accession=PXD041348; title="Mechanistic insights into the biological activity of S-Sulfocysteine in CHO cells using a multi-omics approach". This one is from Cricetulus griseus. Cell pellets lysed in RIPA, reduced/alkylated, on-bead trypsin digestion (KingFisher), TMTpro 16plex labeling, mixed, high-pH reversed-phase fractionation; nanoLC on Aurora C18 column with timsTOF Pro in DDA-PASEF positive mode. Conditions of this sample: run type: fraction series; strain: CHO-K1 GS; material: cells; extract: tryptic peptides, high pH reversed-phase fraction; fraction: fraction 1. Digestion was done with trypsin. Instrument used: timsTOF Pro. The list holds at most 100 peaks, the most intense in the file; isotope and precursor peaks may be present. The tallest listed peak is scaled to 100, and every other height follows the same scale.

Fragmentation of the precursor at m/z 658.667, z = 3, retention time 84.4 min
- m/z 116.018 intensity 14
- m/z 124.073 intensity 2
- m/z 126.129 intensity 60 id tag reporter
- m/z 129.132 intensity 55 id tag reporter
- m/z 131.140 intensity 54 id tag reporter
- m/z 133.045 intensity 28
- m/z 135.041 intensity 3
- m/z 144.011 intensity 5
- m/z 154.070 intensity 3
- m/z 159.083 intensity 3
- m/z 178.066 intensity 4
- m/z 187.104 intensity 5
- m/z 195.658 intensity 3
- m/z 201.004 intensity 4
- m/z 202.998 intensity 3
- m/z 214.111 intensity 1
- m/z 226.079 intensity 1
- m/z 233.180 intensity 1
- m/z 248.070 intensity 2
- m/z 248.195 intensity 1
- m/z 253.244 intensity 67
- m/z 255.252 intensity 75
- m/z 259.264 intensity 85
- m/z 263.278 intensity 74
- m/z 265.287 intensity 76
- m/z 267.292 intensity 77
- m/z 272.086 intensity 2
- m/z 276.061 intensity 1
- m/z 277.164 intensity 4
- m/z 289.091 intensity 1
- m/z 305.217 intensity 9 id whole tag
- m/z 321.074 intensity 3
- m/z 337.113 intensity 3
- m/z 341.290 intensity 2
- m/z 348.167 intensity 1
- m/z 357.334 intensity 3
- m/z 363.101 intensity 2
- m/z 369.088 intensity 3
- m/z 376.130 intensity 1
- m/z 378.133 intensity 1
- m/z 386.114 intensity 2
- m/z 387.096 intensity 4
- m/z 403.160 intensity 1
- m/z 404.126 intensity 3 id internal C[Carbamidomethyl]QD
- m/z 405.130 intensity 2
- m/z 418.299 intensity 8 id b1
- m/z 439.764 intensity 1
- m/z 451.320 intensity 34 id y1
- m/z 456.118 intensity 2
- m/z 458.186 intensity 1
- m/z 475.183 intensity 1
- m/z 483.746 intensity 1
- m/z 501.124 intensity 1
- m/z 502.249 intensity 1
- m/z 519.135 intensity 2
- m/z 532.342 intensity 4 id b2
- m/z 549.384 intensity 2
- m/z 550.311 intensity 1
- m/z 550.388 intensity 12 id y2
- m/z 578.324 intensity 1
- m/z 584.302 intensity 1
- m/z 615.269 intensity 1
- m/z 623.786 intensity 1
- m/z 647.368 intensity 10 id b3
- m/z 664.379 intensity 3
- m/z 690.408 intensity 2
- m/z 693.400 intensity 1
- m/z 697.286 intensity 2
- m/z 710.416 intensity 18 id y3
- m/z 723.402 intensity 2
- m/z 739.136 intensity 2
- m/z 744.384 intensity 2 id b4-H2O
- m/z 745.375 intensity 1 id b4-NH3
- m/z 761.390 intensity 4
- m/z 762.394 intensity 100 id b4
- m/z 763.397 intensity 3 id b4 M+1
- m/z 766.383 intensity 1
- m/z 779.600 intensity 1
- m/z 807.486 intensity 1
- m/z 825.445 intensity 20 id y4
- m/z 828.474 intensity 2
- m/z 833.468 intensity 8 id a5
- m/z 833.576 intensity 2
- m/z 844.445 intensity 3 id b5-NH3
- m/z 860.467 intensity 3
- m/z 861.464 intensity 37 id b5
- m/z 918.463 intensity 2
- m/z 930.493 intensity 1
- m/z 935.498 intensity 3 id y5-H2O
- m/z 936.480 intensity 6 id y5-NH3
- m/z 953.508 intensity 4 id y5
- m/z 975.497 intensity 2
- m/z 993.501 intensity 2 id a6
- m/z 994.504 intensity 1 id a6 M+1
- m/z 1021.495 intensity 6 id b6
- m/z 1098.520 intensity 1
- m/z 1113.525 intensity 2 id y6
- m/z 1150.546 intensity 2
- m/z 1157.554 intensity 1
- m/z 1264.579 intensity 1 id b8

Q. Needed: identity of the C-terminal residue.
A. Lysine (K).

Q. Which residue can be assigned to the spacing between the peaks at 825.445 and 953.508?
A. Gap of 128.063 observed, consistent with residue mass 128.059 for glutamine (Q).

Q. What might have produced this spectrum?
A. [TMTpro]-INDDVC[Carbamidomethyl]QDC[Carbamidomethyl]VK[TMTpro] - 99%

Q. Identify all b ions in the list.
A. b1, b2, b3, b4, b5, b6 and b8.

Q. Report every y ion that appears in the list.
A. y1, y2, y3, y4, y5 and y6.

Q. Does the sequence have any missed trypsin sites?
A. None present.

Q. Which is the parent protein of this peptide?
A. Prosaposin (Psap, A0A9J7J6G5), residues 193 to 203 (not unique: other genes encoding it, 1).